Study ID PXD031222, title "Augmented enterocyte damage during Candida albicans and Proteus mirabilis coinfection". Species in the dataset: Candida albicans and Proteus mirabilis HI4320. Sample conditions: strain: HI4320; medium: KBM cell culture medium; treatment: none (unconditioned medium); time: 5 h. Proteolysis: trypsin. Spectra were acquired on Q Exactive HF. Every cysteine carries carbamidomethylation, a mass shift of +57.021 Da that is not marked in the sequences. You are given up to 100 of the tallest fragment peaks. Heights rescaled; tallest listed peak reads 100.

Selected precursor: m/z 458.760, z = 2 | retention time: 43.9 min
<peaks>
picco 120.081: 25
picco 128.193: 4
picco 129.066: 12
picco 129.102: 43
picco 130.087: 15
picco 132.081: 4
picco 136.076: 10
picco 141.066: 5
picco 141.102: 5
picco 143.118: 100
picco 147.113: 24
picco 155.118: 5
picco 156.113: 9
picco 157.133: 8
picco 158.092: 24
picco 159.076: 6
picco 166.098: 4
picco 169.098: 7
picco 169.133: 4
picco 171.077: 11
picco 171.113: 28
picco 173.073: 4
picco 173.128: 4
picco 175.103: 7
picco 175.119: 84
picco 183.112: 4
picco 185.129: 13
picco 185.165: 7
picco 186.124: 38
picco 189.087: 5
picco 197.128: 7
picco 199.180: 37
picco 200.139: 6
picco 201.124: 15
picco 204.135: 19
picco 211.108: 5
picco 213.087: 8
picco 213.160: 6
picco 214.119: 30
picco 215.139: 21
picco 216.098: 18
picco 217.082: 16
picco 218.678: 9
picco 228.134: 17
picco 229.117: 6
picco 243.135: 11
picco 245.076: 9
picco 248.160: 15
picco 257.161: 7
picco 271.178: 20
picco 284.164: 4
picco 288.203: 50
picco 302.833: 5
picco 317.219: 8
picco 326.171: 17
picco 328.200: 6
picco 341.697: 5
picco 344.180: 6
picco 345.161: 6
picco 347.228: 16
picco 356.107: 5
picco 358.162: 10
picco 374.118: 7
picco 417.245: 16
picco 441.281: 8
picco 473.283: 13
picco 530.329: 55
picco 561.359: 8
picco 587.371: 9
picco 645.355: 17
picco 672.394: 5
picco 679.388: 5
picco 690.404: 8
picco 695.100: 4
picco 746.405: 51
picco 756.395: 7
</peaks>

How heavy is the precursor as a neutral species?
It is 915.505 Da, since (m/z − 1.00728) × 2 gives that value.

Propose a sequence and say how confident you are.
* AVTDIELR: 0.99

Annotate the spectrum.
ion	m/z
a2	143.118
y1-NH3	158.092
b2	171.113
y1	175.119
y2-NH3	271.178
y2	288.203
int DIE	358.162
y3	417.245
y4	530.329
y5	645.355
y6	746.405

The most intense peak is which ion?
Ion: a2. m/z: 143.118. Corresponds to the first 2 residues (AV), charge 1+, minus CO.

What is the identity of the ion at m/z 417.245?
Peak m/z 417.245 -> y3: the last 3 residues (ELR), charge 1+.

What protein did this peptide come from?
Ribonuclease E (rne, B4ETC0, Proteus mirabilis), residues 458 to 465.

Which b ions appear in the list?
b2.